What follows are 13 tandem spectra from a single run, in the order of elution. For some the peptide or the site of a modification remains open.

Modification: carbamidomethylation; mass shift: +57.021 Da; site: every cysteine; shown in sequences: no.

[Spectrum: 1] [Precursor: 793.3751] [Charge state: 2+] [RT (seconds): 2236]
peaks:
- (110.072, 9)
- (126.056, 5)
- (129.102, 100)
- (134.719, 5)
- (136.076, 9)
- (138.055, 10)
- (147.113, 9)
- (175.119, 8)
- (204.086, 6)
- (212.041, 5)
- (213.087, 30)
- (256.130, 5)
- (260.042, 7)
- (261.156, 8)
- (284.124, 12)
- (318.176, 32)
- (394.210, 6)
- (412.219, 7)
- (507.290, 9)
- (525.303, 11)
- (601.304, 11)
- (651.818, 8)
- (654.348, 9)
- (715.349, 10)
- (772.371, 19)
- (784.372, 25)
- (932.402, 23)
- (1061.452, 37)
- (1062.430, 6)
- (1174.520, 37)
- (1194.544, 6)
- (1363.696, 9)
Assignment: [Delta:H(2)C(2)]-EGAKLECGGGPWGNK (prob. 0.90)
Protein match: Aldehyde dehydrogenase 1A1 (ALDH1A1, P00352)
Organism: Homo sapiens
Annotated peaks: y1-H2O (129.102), y1 (147.113), b2 (213.087), a3 (256.130), y2 (261.156), b3 (284.124), y3 (318.176), b4-H2O (394.210), b4 (412.219), b5-H2O (507.290), b5 (525.303), y5 (601.304), y12++ (651.818), b6 (654.348), y7 (715.349), y8 (772.371), precursor-H2O++ (784.372), y9 (932.402), y10 (1061.452), y11 (1174.520)

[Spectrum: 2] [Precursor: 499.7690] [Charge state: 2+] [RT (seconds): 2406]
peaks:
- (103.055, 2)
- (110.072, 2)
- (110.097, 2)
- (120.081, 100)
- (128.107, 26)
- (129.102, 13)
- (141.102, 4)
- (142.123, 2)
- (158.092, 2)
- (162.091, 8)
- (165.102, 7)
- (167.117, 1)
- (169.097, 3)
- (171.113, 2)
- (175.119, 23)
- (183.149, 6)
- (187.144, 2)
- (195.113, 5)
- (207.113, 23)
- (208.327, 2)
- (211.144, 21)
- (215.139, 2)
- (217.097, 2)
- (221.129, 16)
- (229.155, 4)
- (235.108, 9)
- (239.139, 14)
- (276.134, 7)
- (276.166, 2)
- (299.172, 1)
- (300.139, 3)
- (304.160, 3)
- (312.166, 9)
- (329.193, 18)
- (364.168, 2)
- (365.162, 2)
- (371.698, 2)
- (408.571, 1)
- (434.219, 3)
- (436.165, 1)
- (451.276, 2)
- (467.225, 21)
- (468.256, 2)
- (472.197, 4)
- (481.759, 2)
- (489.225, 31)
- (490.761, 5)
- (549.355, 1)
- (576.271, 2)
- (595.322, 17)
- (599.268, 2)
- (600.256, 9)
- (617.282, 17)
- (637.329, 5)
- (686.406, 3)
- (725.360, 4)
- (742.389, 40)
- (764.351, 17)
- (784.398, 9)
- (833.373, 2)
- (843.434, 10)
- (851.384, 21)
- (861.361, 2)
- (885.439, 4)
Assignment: [Acetyl]-LTFKYER (prob. 0.90)
Annotated peaks: imm(F) (120.081), a1 (128.107), y1-NH3 (158.092), y1 (175.119), a2 (229.155), b2-H2O (239.139), y2 (304.160), y5++ (371.698), y3 (467.225), precursor-H2O++ (490.761), y4 (595.322), y5-NH3 (725.360), y5 (742.389), y6 (843.434)

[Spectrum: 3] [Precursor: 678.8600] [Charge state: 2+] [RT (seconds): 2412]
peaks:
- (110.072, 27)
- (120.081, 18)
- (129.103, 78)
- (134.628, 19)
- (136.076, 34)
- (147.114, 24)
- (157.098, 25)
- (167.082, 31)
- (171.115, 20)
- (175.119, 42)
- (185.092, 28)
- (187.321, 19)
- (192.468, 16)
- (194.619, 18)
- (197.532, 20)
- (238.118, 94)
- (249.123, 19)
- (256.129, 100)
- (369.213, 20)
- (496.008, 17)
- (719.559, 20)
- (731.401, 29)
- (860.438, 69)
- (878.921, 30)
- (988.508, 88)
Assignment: [Delta:H(2)C(2)]-ASALQEALERDK (prob. 0.85)
Protein match: Aromatic-L-amino-acid decarboxylase (DDC, P20711)
Organism: Homo sapiens
Annotated peaks: y1-H2O (129.103), y1 (147.114), a2 (157.098), b2-H2O (167.082), b2 (185.092), b3-H2O (238.118), b3 (256.129), b4 (369.213), y6 (731.401), y7 (860.438), y8 (988.508)

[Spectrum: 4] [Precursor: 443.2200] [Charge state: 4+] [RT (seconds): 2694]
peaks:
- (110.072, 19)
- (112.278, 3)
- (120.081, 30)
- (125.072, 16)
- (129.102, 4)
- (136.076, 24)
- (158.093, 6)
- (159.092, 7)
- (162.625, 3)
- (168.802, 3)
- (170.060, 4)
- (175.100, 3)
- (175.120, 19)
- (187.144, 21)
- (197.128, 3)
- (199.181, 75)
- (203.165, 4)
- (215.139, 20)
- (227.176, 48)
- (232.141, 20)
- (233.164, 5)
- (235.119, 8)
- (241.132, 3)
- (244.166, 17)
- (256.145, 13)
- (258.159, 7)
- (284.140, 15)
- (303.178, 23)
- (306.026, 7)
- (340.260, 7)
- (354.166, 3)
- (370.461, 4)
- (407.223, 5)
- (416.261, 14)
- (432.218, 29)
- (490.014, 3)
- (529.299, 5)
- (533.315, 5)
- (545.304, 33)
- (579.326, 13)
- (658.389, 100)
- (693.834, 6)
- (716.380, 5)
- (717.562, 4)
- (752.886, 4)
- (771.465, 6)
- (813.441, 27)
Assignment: PWVSDFSHPHYLAGR picked at isotope +1 (prob. 0.90)
Annotated peaks: imm(H) (110.072), imm(F) (120.081), imm(Y) (136.076), y1-NH3 (158.093), imm(W) (159.092), y1 (175.120), y2 (232.141), a2 (256.145), b2 (284.140), y3 (303.178), y7++ (407.223), y4 (416.261), y5 (579.326), y12++ (693.834), y6 (716.380), y7 (813.441)

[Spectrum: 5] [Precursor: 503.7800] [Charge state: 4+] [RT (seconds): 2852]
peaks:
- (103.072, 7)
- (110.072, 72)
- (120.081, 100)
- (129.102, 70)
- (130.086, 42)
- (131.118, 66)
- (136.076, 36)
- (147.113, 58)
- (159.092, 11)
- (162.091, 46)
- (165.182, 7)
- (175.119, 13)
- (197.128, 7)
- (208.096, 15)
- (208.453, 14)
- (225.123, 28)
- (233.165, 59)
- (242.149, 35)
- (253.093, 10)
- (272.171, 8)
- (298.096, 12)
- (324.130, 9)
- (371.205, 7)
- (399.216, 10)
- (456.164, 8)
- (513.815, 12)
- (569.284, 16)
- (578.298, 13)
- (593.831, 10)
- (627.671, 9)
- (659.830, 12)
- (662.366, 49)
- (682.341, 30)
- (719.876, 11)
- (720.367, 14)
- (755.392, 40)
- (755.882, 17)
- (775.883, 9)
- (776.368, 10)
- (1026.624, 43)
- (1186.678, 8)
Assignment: LQFIADHCPTLRVEALK picked at isotope +1 (prob. 0.90)
Protein match: COP9 signalosome complex subunit 1 (GPS1, Q13098)
Organism: Homo sapiens
Annotated peaks: imm(H) (110.072), imm(F) (120.081), y1-H2O (129.102), y1-NH3 (130.086), y1 (147.113), b2-NH3 (225.123), b2 (242.149), int(DH) (253.093), int(HC) (298.096), int(ADH) (324.130), b3-H2O (371.205), y9++ (513.815), y10++ (593.831), y11++ (662.366), y12++ (719.876), y13++ (755.392), y9 (1026.624), y10 (1186.678)

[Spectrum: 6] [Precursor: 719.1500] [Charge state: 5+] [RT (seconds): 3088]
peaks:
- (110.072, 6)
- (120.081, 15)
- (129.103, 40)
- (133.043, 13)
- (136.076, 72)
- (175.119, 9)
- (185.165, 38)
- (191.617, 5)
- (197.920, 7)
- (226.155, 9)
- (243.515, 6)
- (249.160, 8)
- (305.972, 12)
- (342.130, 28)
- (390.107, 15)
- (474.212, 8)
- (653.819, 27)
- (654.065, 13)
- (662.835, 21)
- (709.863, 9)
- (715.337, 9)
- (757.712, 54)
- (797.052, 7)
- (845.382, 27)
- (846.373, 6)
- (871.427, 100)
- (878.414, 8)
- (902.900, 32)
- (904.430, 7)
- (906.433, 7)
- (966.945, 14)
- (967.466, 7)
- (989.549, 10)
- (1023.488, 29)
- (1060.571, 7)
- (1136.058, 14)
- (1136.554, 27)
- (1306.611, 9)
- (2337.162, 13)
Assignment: VLCGGDIYVPEDPKLKDGYYMRPCVLTNCR picked at isotope +3 (prob. 0.90)
Protein match: 4-trimethylaminobutyraldehyde dehydrogenase (ALDH9A1, P49189)
Organism: Homo sapiens
Annotated peaks: imm(C(cam)) (133.043), imm(Y) (136.076), y1 (175.119), a2 (185.165), int(PK) (226.155), int(PED) (342.130), int(CGGD) (390.107), y10++ (653.819), b7 (715.337), y18+++ (757.712), y13++ (845.382), y21+++ (871.427), b8 (878.414), y14++ (902.900), y22+++ (904.430), y15++ (966.945), y16++ (1023.488), y18++ (1136.058), y18++ 13C (1136.554), y10 (1306.611)

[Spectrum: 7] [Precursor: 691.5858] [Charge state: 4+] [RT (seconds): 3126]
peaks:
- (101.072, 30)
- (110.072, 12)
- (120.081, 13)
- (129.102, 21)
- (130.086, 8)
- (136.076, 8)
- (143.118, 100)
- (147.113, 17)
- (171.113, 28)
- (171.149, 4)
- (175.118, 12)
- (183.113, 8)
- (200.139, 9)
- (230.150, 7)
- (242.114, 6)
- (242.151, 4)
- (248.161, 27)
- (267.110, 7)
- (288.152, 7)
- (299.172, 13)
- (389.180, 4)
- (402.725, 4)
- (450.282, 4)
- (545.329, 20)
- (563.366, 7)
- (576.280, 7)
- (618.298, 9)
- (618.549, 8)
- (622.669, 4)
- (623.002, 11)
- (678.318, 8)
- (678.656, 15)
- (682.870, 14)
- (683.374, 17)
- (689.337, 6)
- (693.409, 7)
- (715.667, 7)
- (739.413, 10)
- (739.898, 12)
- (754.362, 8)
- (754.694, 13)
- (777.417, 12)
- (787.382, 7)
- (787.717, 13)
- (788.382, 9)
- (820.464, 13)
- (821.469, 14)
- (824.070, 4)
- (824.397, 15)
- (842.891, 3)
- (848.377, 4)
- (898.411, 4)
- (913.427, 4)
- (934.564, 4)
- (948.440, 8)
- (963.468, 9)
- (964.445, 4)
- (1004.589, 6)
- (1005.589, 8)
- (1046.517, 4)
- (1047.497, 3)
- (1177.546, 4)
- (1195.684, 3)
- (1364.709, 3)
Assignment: none found

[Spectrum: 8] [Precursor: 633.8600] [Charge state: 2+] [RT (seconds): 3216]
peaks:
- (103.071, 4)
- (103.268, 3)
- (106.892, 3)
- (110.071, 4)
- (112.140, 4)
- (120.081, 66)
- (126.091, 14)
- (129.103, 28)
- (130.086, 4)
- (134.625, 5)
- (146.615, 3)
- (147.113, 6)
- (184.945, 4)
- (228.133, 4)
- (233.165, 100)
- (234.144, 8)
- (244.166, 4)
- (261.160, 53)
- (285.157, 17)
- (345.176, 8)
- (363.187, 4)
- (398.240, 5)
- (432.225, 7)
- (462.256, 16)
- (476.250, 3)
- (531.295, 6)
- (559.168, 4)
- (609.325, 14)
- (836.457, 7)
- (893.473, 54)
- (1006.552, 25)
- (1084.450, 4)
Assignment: LFIGGK[Acetyl]FVESK (prob. 0.90)
Protein match: Methylmalonate-semialdehyde/malonate-semialdehyde dehydrogenase [acylating], mitochondrial (ALDH6A1, Q02252)
Organism: Homo sapiens
Annotated peaks: imm(F) (120.081), imm(K(ac)-NH3) (126.091), y1-H2O (129.103), y1-NH3 (130.086), y1 (147.113), int(GK[Acetyl]) (228.133), a2 (233.165), y2 (234.144), b2 (261.160), int(GGK[Acetyl]) (285.157), y3-H2O (345.176), y3 (363.187), int(IGGK[Acetyl]) (398.240), int(GGK[Acetyl]F) (432.225), y4 (462.256), y5 (609.325), y7 (836.457), y8 (893.473), y9 (1006.552)

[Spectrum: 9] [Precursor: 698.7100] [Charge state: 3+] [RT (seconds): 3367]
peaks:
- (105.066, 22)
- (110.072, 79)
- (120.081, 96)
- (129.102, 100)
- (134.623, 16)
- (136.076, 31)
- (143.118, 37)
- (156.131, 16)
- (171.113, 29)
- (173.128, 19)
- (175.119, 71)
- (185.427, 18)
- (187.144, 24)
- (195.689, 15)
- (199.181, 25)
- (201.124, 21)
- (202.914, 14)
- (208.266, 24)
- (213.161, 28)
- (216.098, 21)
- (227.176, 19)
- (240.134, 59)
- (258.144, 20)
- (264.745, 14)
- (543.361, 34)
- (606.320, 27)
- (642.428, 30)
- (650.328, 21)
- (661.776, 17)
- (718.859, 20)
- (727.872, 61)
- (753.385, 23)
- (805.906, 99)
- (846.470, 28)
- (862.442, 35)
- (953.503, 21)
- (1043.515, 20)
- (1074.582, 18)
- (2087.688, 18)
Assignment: VASLIGVEGGHS[Formyl]IDSSLGVLR (prob. 0.35)
Annotated peaks: imm(H) (110.072), a2 (143.118), b2 (171.113), int(SL-CO) (173.128), y1 (175.119), int(LI-CO) (199.181), int(SL) (201.124), int(VL) (213.161), int(LI) (227.176), b3-H2O (240.134), b3 (258.144), y11++ (606.320), y14-H2O++ (718.859), y14++ (727.872), y16++ (805.906), y8 (846.470), y17++ (862.442), y19-H2O++ (953.503), y10 (1074.582)

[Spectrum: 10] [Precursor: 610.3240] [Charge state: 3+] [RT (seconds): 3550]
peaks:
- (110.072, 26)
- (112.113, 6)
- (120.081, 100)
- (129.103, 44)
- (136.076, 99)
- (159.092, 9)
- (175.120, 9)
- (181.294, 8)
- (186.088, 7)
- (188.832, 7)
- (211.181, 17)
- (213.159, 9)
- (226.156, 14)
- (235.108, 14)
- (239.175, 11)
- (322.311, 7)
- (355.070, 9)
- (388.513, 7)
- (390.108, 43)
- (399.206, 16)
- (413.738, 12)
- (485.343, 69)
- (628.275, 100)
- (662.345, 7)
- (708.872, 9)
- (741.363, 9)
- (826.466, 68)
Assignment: [Delta:H(2)C(2)]-VLCGGDIYVPEDPKLK (prob. 0.40)
Annotated peaks: y1-H2O (129.103), imm(Y) (136.076), a2 (211.181), int(PK) (226.156), b2 (239.175), int(CGGD) (390.108), b3 (399.206), y7++ (413.738), y4 (485.343), b6 (628.275), b7 (741.363), y7 (826.466)

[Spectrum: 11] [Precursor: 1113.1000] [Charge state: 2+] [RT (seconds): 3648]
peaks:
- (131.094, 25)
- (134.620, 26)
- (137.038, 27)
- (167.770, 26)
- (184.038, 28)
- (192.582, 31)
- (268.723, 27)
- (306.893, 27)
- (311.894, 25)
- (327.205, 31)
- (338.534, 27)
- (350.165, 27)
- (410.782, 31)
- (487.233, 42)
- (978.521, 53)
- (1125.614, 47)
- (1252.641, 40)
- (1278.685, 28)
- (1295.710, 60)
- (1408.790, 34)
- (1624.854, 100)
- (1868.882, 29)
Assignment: VVQCISELGIFGVYVRQEK picked at isotope +1 (prob. 0.90)
Protein match: Glutathione synthetase (GSS, P48637)
Organism: Homo sapiens
Annotated peaks: b3 (327.205), b4 (487.233), y8 (978.521), y9 (1125.614), y11-NH3 (1278.685), y11 (1295.710), y12 (1408.790), y14 (1624.854)

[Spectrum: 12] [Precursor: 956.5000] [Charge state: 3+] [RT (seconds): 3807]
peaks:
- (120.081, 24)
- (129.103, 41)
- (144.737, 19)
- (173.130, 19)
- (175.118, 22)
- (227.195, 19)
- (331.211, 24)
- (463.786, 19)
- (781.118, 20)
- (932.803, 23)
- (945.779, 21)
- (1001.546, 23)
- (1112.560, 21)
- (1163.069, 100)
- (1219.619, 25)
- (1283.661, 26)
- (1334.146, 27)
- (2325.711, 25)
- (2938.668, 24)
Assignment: AKTQLTSMLMMNLESRPVIFEDVGR picked at isotope +1 (prob. 0.90)
Protein match: Mitochondrial-processing peptidase subunit alpha (PMPCA, Q10713)
Organism: Homo sapiens
Annotated peaks: imm(F) (120.081), y1 (175.118), y3 (331.211), y19++ (1112.560), y20++ (1163.069), y21++ (1219.619), y22++ (1283.661), y23++ (1334.146)

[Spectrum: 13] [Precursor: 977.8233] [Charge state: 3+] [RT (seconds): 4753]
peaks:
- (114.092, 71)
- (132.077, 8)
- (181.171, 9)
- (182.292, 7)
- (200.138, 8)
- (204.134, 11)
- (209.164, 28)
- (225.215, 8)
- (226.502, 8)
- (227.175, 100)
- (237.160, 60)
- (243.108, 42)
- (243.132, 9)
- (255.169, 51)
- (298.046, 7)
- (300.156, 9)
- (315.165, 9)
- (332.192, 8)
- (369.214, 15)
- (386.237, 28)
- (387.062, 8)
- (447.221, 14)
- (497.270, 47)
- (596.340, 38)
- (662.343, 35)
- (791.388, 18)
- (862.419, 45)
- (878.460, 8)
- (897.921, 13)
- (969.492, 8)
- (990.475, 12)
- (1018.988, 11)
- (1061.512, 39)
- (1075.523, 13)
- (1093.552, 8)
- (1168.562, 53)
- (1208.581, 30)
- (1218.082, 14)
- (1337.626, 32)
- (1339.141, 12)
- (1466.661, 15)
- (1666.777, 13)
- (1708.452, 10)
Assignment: [Acetyl]-VLNQVADLLEQSLEEFAQAESKDQGK (prob. 0.85)
Protein match: 2-aminomuconic semialdehyde dehydrogenase (ALDH8A1, Q9H2A2)
Organism: Homo sapiens
Annotated peaks: a1 (114.092), y2 (204.134), a2 (227.175), b2-H2O (237.160), int(NQ) (243.108), int(LE) (243.132), b2 (255.169), int(ADL) (300.156), y3-NH3 (315.165), y3 (332.192), b3 (369.214), y4 (447.221), b4 (497.270), b5 (596.340), y6 (662.343), y7 (791.388), y8 (862.419), b8-NH3 (878.460), y16++ (897.921), y9 (990.475), y18++ (1018.988), y10 (1061.512), y19++ (1075.523), y21++ (1168.562), y11 (1208.581), y22++ (1218.082), y12 (1337.626), y24++ (1339.141), y13 (1466.661), y15 (1666.777)

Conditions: Organism of origin: Homo sapiens. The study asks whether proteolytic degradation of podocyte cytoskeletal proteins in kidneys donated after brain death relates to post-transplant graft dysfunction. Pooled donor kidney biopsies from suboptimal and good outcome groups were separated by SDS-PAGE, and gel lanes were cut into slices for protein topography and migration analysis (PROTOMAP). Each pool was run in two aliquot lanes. The sample: run type: fraction series; material: kidney cortex biopsy, pooled; fraction: gel slice 13. The digesting enzyme was trypsin. MS used: Q Exactive HF.